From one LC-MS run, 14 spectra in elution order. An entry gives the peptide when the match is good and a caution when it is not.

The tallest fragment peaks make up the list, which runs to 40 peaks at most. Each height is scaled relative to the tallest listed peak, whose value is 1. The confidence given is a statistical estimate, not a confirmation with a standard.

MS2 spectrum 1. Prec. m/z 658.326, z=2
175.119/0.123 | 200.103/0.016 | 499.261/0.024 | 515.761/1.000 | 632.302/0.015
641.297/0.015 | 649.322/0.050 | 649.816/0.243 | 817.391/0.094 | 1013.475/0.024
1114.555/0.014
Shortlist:
* IGDGRGGAGSGQQR | 90%
Calculated mass: 1314.6389 Da
Matched intensity: 96%
From protein: Catalase-peroxidase (katG, Q88GQ0)
Peak labels: 175.12 (y1), 817.39 (y9), 515.76 (y11(2+)), 499.26 (b5), 1013.48 (b12), 649.32 (precursor-H2O(2+)), 649.82 (precursor-NH3(2+))

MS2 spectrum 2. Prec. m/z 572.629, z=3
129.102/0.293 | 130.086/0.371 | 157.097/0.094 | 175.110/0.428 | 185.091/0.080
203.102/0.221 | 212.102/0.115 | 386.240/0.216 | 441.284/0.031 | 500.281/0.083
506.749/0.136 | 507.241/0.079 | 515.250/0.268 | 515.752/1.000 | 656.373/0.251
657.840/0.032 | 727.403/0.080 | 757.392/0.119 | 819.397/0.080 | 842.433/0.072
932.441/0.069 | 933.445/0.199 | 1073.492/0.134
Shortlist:
* TTAQKIC[Carbamidomethyl]ADAGVNPAAK | 99%
Calculated mass: 1714.8672 Da
Matched intensity: 59%
From protein: Small ribosomal subunit protein uS13 (rpsM, Q88QL3)
Peak labels: 386.24 (y4), 500.28 (y5), 656.37 (y7), 727.40 (y8), 842.43 (y9), 1073.49 (y11), 657.84 (y13(2+)), 757.39 (y15(2+)), 203.10 (b2), 129.10 (y1-H2O), 130.09 (y1-NH3), 185.09 (b2-H2O), 175.11 (a2), 157.10 (int(GV)), 212.10 (int(NP)), 441.28 (int(AQKI))

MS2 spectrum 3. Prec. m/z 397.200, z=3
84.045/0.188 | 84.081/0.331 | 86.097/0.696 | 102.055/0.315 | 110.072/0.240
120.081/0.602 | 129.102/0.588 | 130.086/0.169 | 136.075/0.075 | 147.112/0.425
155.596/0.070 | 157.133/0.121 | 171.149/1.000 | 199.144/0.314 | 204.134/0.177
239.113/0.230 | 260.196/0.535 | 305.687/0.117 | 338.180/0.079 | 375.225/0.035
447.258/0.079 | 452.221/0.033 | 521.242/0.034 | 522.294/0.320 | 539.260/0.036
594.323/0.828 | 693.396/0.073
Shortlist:
* HTVNSEFDIK | 99%
Calculated mass: 1188.5775 Da
Matched intensity: 63%
From protein: Glutaminase-asparaginase (ansB, Q88K39)
Peak labels: 147.11 (y1), 260.20 (y2), 375.23 (y3), 522.29 (y4), 239.11 (b2), 338.18 (b3), 452.22 (b4), 539.26 (b5), 129.10 (y1-H2O), 130.09 (y1-NH3), 521.24 (b5-H2O), 84.05 (immonium E-H2O), 84.08 (immonium K-NH3), 86.10 (immonium L/I), 102.06 (immonium E), 110.07 (immonium H), 120.08 (immonium F)

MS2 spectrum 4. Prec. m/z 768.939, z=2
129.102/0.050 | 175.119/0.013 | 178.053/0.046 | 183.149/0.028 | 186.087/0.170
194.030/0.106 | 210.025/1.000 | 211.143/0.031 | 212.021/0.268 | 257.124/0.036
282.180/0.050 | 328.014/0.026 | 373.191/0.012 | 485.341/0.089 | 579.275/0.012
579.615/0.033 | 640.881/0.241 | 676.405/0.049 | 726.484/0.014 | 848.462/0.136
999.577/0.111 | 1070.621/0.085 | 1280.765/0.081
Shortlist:
* ANAPLASADGLAPLKK | 90%
Calculated mass: 1535.8671 Da
Matched intensity: 36%
From protein: ATP-dependent DEAD-box RNA helicase require for 50S ribosomal subunit biogenesis (srmB, Q88ED3)
Peak labels: 485.34 (y4), 726.48 (y7), 999.58 (y10), 1070.62 (y11), 1280.77 (y13), 640.88 (y13(2+)), 676.41 (y14(2+)), 186.09 (b2), 257.12 (b3), 129.10 (y1-H2O), 282.18 (int(APL))

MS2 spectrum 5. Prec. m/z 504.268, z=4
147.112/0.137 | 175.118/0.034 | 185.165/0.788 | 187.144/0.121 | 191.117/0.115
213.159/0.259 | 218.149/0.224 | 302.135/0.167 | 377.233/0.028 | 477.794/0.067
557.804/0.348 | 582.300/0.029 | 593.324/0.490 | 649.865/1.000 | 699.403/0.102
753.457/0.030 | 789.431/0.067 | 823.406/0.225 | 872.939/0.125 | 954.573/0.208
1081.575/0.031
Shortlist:
* IGVVDEFEKDEPPKNVAK | 90%
Calculated mass: 2013.0419 Da
Matched intensity: 17%
From protein: Fe-S-oxidoreductase (PP_5042, Q88CY7)
Peak labels: 147.11 (y1), 218.15 (y2), 753.46 (y7), 377.23 (y7(2+)), 823.41 (y14(2+)), 872.94 (y15(2+)), 582.30 (y15(3+))

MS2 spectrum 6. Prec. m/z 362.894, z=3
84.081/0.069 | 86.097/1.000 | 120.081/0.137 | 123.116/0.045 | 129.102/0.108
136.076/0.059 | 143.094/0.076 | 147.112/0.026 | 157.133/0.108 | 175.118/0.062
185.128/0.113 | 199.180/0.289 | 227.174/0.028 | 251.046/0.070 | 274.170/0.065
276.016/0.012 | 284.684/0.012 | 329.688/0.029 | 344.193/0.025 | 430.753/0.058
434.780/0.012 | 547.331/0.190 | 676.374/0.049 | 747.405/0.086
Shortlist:
* LILAEPFKR | 99%
Calculated mass: 1085.6597 Da
Matched intensity: 84%
From protein: Lipopolysaccharide core heptose(I) kinase (waaP, Q88QZ0)
Peak labels: 175.12 (y1), 547.33 (y4), 274.17 (y4(2+)), 676.37 (y5), 747.41 (y6), 430.75 (y7(2+)), 227.17 (b2), 329.69 (y5-H2O(2+)), 199.18 (a2), 157.13 (int(LA-CO)), 185.13 (int(LA)), 84.08 (immonium K-NH3), 86.10 (immonium L/I), 120.08 (immonium F)

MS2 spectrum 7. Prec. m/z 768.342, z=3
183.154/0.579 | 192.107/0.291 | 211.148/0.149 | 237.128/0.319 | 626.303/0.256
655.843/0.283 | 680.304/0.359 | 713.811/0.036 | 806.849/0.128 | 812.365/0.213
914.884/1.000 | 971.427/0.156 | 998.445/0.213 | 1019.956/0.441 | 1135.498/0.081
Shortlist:
* YTPISEADYQHWADGHGEAR | 90%
Calculated mass: 2302.0039 Da
Matched intensity: 64%
From protein: Phosphoserine phosphatase (serB, Q88DB8)
Peak labels: 626.30 (y6), 812.37 (y8), 998.45 (y9), 1135.50 (y10), 713.81 (y12(2+)), 806.85 (y14(2+)), 914.88 (y16(2+)), 971.43 (y17(2+)), 1019.96 (y18(2+)), 680.30 (y18(3+))

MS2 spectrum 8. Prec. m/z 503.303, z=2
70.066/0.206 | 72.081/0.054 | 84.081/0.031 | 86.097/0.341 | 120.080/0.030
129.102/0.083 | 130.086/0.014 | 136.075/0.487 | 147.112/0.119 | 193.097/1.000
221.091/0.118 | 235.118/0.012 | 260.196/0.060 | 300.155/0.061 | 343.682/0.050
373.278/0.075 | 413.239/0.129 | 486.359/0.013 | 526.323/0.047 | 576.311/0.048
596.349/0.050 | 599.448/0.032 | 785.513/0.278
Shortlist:
* GYGELIIIK | 99%
Calculated mass: 1004.5906 Da
Matched intensity: 85%
From protein: Metallopeptidase, M23B subfamily (PP_1622, Q88ME9)
Peak labels: 147.11 (y1), 260.20 (y2), 373.28 (y3), 486.36 (y4), 599.45 (y5), 785.51 (y7), 221.09 (b2), 129.10 (y1-H2O), 130.09 (y1-NH3), 193.10 (a2), 300.16 (int(GEL)), 413.24 (int(GELI)), 84.08 (immonium K-NH3), 86.10 (immonium L/I), 136.08 (immonium Y)

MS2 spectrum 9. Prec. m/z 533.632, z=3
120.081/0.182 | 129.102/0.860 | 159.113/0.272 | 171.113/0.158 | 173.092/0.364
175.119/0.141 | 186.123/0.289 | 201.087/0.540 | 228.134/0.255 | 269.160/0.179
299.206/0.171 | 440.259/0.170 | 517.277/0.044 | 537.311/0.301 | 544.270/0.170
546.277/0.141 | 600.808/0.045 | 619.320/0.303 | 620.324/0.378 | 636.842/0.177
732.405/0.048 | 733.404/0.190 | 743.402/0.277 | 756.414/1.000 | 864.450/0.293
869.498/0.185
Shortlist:
* LGGVSMGKLPLGQWR | 99%
Calculated mass: 1597.8763 Da
Matched intensity: 35%
From protein: Dual-specificity RNA pseudouridine synthase RluF (PP_1191, Q88NL6)
Peak labels: 175.12 (y1), 546.28 (y4), 756.41 (y6), 869.50 (y7), 636.84 (y11(2+)), 743.40 (y14(2+)), 171.11 (b2), 228.13 (b3), 299.21 (int(GKL))

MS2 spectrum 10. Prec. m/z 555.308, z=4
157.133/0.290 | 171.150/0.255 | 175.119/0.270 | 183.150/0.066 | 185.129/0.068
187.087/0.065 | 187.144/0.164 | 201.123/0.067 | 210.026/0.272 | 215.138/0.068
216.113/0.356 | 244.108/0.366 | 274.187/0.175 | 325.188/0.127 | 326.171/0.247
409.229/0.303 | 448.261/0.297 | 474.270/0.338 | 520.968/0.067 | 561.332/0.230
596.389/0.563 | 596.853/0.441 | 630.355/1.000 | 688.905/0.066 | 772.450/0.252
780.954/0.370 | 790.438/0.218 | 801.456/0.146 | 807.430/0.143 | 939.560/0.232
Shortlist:
* GWETIAPSAIAFGAHLPKVPR | 90%
Calculated mass: 2217.2059 Da
Matched intensity: 36%
From protein: XenA (xenA, Q88NF7)
Peak labels: 175.12 (y1), 596.39 (y5), 561.33 (y10(2+)), 596.85 (y11(2+)), 688.91 (y13(2+)), 780.95 (y15(2+)), 520.97 (y15(3+)), 244.11 (b2), 216.11 (a2)

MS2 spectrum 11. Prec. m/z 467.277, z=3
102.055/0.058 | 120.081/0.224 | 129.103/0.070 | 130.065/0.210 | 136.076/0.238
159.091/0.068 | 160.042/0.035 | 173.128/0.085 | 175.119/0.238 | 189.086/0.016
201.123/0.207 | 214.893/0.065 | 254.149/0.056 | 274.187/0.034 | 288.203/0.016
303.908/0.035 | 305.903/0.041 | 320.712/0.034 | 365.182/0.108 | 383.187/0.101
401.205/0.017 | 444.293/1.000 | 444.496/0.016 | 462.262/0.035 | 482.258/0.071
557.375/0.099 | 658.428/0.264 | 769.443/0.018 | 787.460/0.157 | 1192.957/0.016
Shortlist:
* EAVTVLETLGLVR | 99%
Calculated mass: 1398.8082 Da
Matched intensity: 66%
From protein: Transcriptional regulator, GntR family (PP_2254, Q88KN6)
Peak labels: 175.12 (y1), 274.19 (y2), 444.29 (y4), 557.38 (y5), 658.43 (y6), 787.46 (y7), 401.21 (b4), 320.71 (y6-H2O(2+)), 769.44 (y7-H2O), 383.19 (b4-H2O), 482.26 (b5-H2O), 102.06 (a1), 173.13 (int(VT-CO)), 201.12 (int(VT))

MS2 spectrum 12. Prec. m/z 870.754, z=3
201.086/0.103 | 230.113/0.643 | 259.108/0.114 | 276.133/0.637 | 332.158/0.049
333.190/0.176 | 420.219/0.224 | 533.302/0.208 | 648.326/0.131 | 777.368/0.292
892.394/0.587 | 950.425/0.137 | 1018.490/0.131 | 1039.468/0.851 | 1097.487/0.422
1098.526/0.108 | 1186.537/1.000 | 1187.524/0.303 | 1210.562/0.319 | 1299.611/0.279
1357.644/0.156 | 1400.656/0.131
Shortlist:
* FQPYAGVGINYTLFFDEDLSSAR | 99%
Calculated mass: 2609.2438 Da
Matched intensity: 67%
From protein: Outer membrane protein OprG (oprG, Q88QI8)
Peak labels: 333.19 (y3), 420.22 (y4), 533.30 (y5), 648.33 (y6), 777.37 (y7), 892.39 (y8), 1039.47 (y9), 1186.54 (y10), 1299.61 (y11), 1400.66 (y12), 276.13 (b2), 259.11 (b2-NH3), 332.16 (int(PYA))

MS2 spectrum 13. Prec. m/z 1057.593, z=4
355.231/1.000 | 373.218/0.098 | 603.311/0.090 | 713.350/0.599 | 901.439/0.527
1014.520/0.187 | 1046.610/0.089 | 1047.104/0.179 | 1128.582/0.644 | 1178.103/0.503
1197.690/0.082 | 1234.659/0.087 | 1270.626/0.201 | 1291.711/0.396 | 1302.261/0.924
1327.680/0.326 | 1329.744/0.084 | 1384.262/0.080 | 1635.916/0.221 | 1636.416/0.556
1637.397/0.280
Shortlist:
* QLLPVYDKPMIYYPLSTLLLAGIRDILIISTPQDTPR | 60%
* something unlisted | 40%
Peak labels: 373.22 (y3), 713.35 (y6), 901.44 (y8), 1014.52 (y9), 1046.61 (y19(2+)), 1302.26 (y24(2+)), 1635.92 (y29(2+)), 1291.71 (y34(3+)), 355.23 (b3), 603.31 (int(PVYDK)), 1047.10 (y19(2+) isotope), 1636.42 (y29(2+) isotope)

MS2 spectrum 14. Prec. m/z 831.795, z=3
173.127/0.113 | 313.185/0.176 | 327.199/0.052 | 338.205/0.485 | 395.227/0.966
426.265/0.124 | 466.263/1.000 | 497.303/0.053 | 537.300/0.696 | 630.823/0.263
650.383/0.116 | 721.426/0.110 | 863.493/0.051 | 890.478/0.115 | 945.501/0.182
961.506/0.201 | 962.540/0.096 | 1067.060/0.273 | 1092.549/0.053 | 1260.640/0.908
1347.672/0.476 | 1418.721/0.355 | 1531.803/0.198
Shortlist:
* [Gln->pyro-Glu]-QLLGAAIAAAVIASPAMAEELTGTLK | 99%
Calculated mass: 2492.3560 Da
Matched intensity: 88%
From protein: Glutamate / aspartate ABC transporter-periplasmic binding protein (gltI, Q88NY2)
Peak labels: 890.48 (y8), 961.51 (y9), 1092.55 (y10), 1260.64 (y12), 630.82 (y12(2+)), 1347.67 (y13), 1418.72 (y14), 1531.80 (y15), 338.21 (b3), 395.23 (b4), 466.26 (b5), 537.30 (b6), 650.38 (b7), 721.43 (b8), 863.49 (b10), 313.19 (int(LGAA)), 327.20 (int(AAIA))

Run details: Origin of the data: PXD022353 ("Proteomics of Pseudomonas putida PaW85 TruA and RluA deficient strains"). The sample analysed here came from Pseudomonas putida KT2440. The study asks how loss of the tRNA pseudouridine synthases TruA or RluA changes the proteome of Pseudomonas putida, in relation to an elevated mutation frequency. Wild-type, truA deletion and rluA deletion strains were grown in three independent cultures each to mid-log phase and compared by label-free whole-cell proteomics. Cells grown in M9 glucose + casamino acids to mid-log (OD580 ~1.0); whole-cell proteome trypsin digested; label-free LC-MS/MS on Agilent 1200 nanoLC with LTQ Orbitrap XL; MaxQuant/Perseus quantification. Proteins were subjected to digestion with trypsin. The mass spectrometer was LTQ Orbitrap XL.